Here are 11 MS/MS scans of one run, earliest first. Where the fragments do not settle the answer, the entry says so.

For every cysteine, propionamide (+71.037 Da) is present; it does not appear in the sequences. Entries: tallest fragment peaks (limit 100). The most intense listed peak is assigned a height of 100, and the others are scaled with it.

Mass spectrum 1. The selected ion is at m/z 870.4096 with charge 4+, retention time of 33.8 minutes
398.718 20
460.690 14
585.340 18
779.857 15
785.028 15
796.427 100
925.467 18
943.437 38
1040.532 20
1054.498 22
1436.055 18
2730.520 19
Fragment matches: 585.340 is y5; 796.427 is y7 +PN; 398.718 is y7(2+); 925.467 is y8 +E; 1054.498 is y9 +E; 943.437 is b8
Call: SLDQQKDQPPPSSSQQQSEAQGAEEPNPEALR with an M+2 precursor
How sure: tentative, 55%
Other contenders: anything else (tentative, 45%)

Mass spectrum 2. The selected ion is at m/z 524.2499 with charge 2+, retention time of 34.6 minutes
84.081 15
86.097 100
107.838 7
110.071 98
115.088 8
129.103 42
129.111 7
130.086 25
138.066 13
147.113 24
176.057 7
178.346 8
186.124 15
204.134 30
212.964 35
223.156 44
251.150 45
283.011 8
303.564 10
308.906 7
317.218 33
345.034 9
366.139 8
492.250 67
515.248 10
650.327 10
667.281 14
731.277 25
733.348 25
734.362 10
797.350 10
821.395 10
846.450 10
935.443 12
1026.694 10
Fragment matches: 147.113 is y1 +K; 204.134 is y2 +G; 317.218 is y3 +L; 797.350 is y6 +M[+15.9949]W[+31.9898]D; 251.150 is b2 +HL; 731.277 is b5 +M[+15.9949]W[+31.9898]D; 366.139 is b5(2+); 129.103 is y1-H2O; 130.086 is y1-NH3; 186.124 is y2-H2O; 733.348 is y6-CH4SO; 667.281 is b5-CH4SO; 223.156 is a2; 492.250 is precursor-CH4SO(2+); 515.248 is precursor-H2O(2+); 84.081 is imm. K-NH3; 86.097 is imm. L/I; 110.071 is imm. H
Call: HLM[+15.9949]W[+31.9898]DLGK
How sure: fairly confident, 90%
Other contenders: nothing close
Calculated monoisotopic mass: 1046.4855 Da
Bonds covered: 4 of 7

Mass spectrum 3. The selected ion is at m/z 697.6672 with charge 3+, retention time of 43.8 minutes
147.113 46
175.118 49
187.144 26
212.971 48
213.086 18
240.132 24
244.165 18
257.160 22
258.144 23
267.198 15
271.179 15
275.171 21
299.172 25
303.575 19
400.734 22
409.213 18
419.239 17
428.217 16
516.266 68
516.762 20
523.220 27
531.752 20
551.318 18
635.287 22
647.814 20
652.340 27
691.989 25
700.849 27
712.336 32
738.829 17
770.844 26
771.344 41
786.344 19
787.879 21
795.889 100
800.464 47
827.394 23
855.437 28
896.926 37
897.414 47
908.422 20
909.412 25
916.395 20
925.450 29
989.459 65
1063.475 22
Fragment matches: 147.113 is y1 +K; 275.171 is y2 +Q; 551.318 is y4 +IY; 925.450 is y7 +QMD; 531.752 is y8(2+) +H; 652.340 is y10(2+) +LQ; 700.849 is y11(2+) +P; 896.926 is y15(2+); 989.459 is y17(2+) +GQ; 299.172 is b3 +LGQ; 523.220 is b5 +SD[+21.9819]; 647.814 is b12(2+); 770.844 is b14(2+) +MD; 827.394 is b15(2+) +I; 257.160 is y2-H2O; 258.144 is y2-NH3; 908.422 is y7-NH3; 271.179 is a3; 691.989 is precursor-NH3(3+); 771.344 is b14(2+) 13C
Call: LGQSDPAPLQHQMDIYQK and a sodium ion in place of a proton (+21.982 Da), position not fixed by the fragments
How sure: fairly confident, 90%
Other contenders: nothing close
Protein match: Transketolase (TKT, Q6B855)

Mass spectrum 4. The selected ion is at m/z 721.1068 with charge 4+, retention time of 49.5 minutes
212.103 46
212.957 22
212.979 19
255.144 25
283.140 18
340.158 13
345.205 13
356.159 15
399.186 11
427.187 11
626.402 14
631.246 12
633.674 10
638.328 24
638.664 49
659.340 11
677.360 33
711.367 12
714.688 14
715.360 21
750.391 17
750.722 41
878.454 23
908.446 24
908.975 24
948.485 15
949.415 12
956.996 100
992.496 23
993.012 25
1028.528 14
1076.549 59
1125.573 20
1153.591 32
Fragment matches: 626.402 is y5; 956.996 is y16(2+); 638.328 is y16(3+); 992.496 is y17(2+) +A; 1076.549 is y19(2+) +PA; 750.391 is y20(3+) +P; 1153.591 is y21(2+) +G; 212.103 is b3 +GGP; 283.140 is b4 +A; 340.158 is b5 +G; 427.187 is b6 +S; 631.246 is b8 +M[+15.9949]G; 948.485 is y16-NH3(2+); 949.415 is b12-H2O; 255.144 is a4; 638.664 is y16(3+) 13C; 750.722 is y20(3+) 13C
Call: GGPAGSM[+15.9949]GPPAAPSSFRPEDELEHLTKK with an M+2 precursor
How sure: fairly confident, 90%
Other contenders: nothing close
Calculated monoisotopic mass: 2878.3920 Da
Bonds covered: 10 of 27
Protein match: LIM domain containing preferred translocation partner in lipoma (LPP, A0AAA9U1Y4)

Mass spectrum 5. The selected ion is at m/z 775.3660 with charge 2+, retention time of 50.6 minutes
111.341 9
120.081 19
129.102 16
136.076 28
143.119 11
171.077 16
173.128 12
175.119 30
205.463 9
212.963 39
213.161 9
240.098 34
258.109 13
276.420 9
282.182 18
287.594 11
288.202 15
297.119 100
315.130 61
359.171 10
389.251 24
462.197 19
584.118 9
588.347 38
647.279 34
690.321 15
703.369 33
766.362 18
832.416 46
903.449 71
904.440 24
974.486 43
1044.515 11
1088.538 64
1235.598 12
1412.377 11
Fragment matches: 175.119 is y1 +R; 288.202 is y2 +L; 389.251 is y3 +T; 588.347 is y5 +AQ; 703.369 is y6 +D; 832.416 is y7 +E; 903.449 is y8 +A; 974.486 is y9 +A; 1088.538 is y10 +N; 1235.598 is y11 +F; 690.321 is y13(2+) +SG; 171.077 is b2 +[+27.9949]-AA; 258.109 is b3 +S; 315.130 is b4 +G; 462.197 is b5 +F; 647.279 is b7 +NA; 240.098 is b3-H2O; 297.119 is b4-H2O; 766.362 is precursor-H2O(2+); 120.081 is imm. F
Call: [+27.9949]-AASGFNAAEDAQTLR
How sure: fairly confident, 90%
Other contenders: nothing close
Calculated monoisotopic mass: 1548.7168 Da
Bonds covered: 12 of 14
Protein match: Annexin A4 (ANXA4, P13214)

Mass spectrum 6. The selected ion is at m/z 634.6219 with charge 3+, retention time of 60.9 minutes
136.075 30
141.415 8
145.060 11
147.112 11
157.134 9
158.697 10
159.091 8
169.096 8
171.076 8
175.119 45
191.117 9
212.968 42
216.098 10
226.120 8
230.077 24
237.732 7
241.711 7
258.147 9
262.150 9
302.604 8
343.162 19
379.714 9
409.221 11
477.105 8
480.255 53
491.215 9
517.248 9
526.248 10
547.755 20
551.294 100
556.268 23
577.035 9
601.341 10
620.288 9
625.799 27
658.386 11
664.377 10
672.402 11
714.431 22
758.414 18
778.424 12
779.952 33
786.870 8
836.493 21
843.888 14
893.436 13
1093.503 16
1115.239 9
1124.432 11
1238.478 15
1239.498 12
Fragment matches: 175.119 is y1 +R; 262.150 is y2 +S; 409.221 is y3 +F; 480.255 is y4 +A; 551.294 is y5 +A; 664.377 is y6 +I; 778.424 is y7 +N; 893.436 is y8 +D; 786.870 is y14(2+); 843.888 is y15(2+) +N; 145.060 is b2 +SG; 216.098 is b3 +A; 1124.432 is b11; 1238.478 is b12 +N; 343.162 is int DNI
Call: SGANDQETLADNIAAFSR with a sodium ion in place of a proton (+21.982 Da) (unlocalised)
How sure: fairly confident, 90%
Other contenders: nothing close
Protein match: (S)-2-hydroxy-acid oxidase (HAO1, E1BC79)

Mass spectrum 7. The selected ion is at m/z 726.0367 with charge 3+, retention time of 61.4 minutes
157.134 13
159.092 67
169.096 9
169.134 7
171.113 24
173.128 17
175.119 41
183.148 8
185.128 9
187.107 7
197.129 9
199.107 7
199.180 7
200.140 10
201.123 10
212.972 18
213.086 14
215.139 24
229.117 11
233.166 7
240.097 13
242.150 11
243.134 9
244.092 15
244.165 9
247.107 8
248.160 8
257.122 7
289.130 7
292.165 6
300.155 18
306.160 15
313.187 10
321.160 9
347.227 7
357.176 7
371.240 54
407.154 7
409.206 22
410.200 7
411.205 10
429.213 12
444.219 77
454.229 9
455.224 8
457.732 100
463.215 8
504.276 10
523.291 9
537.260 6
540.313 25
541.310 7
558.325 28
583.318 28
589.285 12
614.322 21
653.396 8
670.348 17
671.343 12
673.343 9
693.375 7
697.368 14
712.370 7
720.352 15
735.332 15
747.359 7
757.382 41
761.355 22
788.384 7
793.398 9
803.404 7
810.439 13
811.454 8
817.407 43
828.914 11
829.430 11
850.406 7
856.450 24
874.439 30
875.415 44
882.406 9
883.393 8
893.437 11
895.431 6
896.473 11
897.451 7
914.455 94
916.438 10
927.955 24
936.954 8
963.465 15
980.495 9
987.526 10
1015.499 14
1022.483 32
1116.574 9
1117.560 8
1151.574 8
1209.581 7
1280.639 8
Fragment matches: 175.119 is y1 +R; 504.276 is y4 +ELS; 720.352 is y6 +SE; 817.407 is y7 +P; 409.206 is y7(2+); 914.455 is y8 +P; 457.732 is y8(2+); 1015.499 is y9 +T; 185.128 is b2 +AL; 313.187 is b3 +Q; 540.313 is b5 +QV; 653.396 is b6 +I; 896.473 is b8 +QD; 523.291 is b5-NH3; 157.134 is a2; 300.155 is int TTP; 357.176 is int IQD; 407.154 is int QDY; 463.215 is int YTTP
Call: ALQQVIQDYTTPPSEELSR with an M+1 precursor
How sure: confident, 99%
Other contenders: nothing close
Calculated monoisotopic mass: 2174.0855 Da
Bonds covered: 11 of 18
Protein match: Translation initiation factor eIF2B subunit delta (EIF2B4, Q3T058)

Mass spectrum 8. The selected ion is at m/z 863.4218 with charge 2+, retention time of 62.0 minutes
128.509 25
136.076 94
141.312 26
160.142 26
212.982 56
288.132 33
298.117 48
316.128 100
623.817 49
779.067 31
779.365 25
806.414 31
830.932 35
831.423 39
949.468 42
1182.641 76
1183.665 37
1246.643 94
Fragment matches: 779.365 is y6; 949.468 is y8 +AV; 1246.643 is y11 +PSL; 623.817 is y11(2+); 316.128 is b2 +EW; 1182.641 is y11-CH4SO; 298.117 is b2-H2O; 288.132 is a2; 136.076 is imm. Y
Call: EWYPSLAVM[+15.9949]QESLR with an M+1 precursor
How sure: fairly confident, 90%
Other contenders: nothing close
Calculated monoisotopic mass: 1723.8240 Da
Bonds covered: 4 of 13
Protein match: Large ribosomal subunit protein mL64 (GADD45GIP1, A1A4P4)

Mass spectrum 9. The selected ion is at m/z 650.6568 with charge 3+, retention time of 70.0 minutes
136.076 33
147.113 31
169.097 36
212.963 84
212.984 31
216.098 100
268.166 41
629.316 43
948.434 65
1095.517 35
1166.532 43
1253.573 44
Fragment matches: 629.316 is y5; 948.434 is y8 +STM; 1095.517 is y9 +F; 1166.532 is y10 +A; 1253.573 is y11 +S; 216.098 is b2 +TN; 169.097 is int PA; 268.166 is int PAV
Call: TNTPAVISAFSTMMSVHR
How sure: fairly confident, 90%
Other contenders: nothing close
Calculated monoisotopic mass: 1948.9499 Da
Bonds covered: 6 of 17
Protein match: ATP synthase peripheral stalk subunit OSCP, mitochondrial (ATP5PO, P13621)
Termini: one end was not made by the enzyme

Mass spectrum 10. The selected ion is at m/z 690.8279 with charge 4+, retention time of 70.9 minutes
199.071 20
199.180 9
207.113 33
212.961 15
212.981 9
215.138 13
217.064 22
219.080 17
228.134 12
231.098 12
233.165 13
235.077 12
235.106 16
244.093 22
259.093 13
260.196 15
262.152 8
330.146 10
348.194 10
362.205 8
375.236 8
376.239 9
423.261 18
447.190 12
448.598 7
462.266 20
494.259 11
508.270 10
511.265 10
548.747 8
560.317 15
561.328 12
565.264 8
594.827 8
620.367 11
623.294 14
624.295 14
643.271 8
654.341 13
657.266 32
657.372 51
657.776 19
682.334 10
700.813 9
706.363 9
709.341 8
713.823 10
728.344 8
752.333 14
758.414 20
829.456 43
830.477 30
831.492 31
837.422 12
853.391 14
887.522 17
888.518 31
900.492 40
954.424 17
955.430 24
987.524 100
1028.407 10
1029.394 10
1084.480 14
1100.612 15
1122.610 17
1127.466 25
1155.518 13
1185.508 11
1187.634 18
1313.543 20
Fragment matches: 260.196 is y2 +LK; 423.261 is y3 +Y; 560.317 is y4 +H; 657.372 is y5 +P; 758.414 is y6 +T; 829.456 is y7 +A; 900.492 is y8 +A; 987.524 is y9 +S; 494.259 is y9(2+); 1100.612 is y10 +L; 1187.634 is y11 +S; 244.093 is b3 +N[+0.9840]GA; 1028.407 is b10; 1127.466 is b11 +V; 1313.543 is b13 +GE; 657.266 is b13(2+); 713.823 is b14(2+) +I; 228.134 is int AVG; 447.190 is int GEIM[+15.9949]; 511.265 is int PHYL
Call: N[+0.9840]GANEGFHEAVGEIM[+15.9949]SLSAATPHYLK
How sure: fairly confident, 95%
Other contenders: nothing close
Calculated monoisotopic mass: 2759.2861 Da
Bonds covered: 15 of 25
Protein match: Angiotensin-converting enzyme 2 (ACE2, Q58DD0)

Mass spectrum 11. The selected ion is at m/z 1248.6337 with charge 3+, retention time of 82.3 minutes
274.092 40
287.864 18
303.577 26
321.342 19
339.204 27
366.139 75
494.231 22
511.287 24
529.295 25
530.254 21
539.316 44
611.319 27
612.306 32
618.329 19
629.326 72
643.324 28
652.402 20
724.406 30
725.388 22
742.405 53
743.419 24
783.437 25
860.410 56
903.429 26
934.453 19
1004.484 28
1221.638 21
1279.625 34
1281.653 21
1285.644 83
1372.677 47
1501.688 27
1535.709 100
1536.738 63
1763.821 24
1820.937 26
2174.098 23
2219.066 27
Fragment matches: 903.429 is y7; 1004.484 is y8 +T; 1285.644 is y11 +PAL; 643.324 is y11(2+); 1372.677 is y12 +S; 2219.066 is y21; 530.254 is b6; 629.326 is b7 +V; 742.405 is b8 +I; 494.231 is y8-NH3(2+); 1279.625 is y24-H2O(2+); 611.319 is b7-H2O; 612.306 is b7-NH3; 724.406 is b8-H2O; 725.388 is b8-NH3; 339.204 is int IPQ; 539.316 is int PQISL; 652.402 is int PQISLI
Call: NVTASGVIPQISLIMGPCAGGAVYSPALTDFTFM[+15.9949]VK with an M+1 precursor
How sure: tentative, 60%
Other contenders: anything else (tentative, 40%)

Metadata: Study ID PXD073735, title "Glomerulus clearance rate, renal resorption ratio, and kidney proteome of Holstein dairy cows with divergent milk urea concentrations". The sample was sourced from Bos taurus. Conditions of this sample: strain: German Holstein; material: kidney cortex and medulla; medium: total mixed ration, 15% crude protein. Peptides were generated by digestion with trypsin. Instrument: Q Exactive HF.